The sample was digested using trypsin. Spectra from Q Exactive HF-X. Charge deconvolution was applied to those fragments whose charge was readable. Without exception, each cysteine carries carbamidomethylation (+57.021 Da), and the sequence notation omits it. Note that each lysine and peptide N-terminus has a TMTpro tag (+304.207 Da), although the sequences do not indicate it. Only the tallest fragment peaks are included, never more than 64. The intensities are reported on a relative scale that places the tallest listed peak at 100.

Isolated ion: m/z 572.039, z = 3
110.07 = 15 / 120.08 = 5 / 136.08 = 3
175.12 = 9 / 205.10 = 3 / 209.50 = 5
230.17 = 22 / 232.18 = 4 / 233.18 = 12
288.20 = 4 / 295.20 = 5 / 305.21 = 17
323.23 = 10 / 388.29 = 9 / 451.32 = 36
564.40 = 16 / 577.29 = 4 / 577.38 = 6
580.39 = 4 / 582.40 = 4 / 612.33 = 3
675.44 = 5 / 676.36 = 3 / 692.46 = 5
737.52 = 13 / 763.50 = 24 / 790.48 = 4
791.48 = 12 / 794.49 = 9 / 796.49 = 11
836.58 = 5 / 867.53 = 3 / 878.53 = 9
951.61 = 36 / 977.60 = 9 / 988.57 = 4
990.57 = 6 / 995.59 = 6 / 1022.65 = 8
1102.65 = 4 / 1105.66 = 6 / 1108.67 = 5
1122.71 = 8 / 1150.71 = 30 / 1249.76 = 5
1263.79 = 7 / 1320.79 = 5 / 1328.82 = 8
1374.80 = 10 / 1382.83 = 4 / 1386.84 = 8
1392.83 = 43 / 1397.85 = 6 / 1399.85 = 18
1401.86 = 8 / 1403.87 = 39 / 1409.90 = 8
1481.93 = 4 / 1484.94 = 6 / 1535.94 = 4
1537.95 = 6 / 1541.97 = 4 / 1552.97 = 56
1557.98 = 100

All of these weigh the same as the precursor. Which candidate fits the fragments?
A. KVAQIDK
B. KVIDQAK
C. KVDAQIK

Answer: C (KVDAQIK). Ion matches (b and y): 6 for A, 6 for B and 12 for C.

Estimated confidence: 99%
Peak labels:
305.21,tag ion
451.32,y1
564.40,y2
692.46,y3
737.52,b1
763.50,y4
836.58,b2
878.53,y5
951.61,b3
977.60,y6
1022.65,b4
1122.71,a5
1150.71,b5
1263.79,b6